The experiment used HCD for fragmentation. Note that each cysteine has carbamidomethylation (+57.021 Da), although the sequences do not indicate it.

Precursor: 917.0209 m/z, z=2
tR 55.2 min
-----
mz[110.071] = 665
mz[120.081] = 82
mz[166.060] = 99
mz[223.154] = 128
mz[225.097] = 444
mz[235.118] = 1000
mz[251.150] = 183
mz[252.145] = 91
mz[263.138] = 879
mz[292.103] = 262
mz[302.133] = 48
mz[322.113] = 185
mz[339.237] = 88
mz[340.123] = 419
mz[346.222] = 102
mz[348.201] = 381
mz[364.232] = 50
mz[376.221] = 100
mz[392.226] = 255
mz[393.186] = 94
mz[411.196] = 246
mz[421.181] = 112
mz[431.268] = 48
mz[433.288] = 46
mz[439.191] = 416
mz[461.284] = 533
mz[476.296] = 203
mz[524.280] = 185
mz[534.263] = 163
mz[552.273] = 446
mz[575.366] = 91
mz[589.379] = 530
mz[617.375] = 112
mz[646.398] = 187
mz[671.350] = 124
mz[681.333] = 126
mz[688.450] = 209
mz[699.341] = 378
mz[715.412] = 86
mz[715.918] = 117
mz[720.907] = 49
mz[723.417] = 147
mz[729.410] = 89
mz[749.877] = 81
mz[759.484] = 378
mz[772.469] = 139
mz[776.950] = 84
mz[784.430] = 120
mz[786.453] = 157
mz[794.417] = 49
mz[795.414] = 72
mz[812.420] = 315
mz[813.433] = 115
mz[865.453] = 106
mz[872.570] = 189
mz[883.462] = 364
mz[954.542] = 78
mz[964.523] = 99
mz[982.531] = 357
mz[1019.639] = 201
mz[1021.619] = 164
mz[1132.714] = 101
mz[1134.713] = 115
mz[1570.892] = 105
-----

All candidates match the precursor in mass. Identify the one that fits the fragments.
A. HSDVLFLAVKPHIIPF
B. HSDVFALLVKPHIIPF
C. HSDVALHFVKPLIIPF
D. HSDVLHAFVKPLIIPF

The answer is A, HSDVLFLAVKPHIIPF.

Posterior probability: 99%
Assigned peaks: 110.071 [H immonium], 120.081 [F immonium], 223.154 [int(HI-CO)], 225.097 [b2], 235.118 [int(PH)], 251.150 [int(HI)], 263.138 [y2], 302.133 [int(SDV)], 322.113 [b3-H2O], 340.123 [b3], 348.201 [int(PHI)], 364.232 [int(HII)], 376.221 [y3], 411.196 [a4], 421.181 [b4-H2O], 439.191 [b4], 461.284 [int(PHII)], 476.296 [int(KPHI)], 524.280 [a5], 534.263 [b5-H2O], 552.273 [b5], 671.350 [a6], 681.333 [b6-H2O], 699.341 [b6], 723.417 [y6], 729.410 [b13^2+], 776.950 [b14-H2O^2+], 784.430 [a7], 794.417 [b7-H2O], 812.420 [b7], 865.453 [b8-H2O], 883.462 [b8], 964.523 [b9-H2O], 982.531 [b9], 1021.619 [y9], 1570.892 [b14]